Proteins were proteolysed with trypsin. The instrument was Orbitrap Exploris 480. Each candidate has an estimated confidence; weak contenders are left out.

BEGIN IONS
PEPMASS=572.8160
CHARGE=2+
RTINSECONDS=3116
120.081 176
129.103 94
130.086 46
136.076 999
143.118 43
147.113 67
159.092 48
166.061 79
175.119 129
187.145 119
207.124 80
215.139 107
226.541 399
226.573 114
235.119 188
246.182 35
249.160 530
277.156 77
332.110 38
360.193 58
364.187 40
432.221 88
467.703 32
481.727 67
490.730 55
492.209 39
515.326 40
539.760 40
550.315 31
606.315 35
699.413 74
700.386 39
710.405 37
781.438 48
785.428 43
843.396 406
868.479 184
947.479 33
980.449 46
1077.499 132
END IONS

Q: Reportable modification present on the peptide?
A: No modification to report.

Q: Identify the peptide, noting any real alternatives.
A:
* YLSAYTSIVK (confidence 99%)

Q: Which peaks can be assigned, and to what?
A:
147.113 → y1
246.182 → y2
710.405 → y6
781.438 → y7
868.479 → y8
277.156 → b2
364.187 → b3
129.103 → y1-H2O
130.086 → y1-NH3
249.160 → a2
136.076 → immonium Y

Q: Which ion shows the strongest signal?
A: The signal at m/z 136.076 corresponds to immonium Y, namely the immonium ion of tyrosine.

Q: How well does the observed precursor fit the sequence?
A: Computed m/z 572.8161, giving -0.1 ppm error.

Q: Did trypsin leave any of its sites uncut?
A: Zero.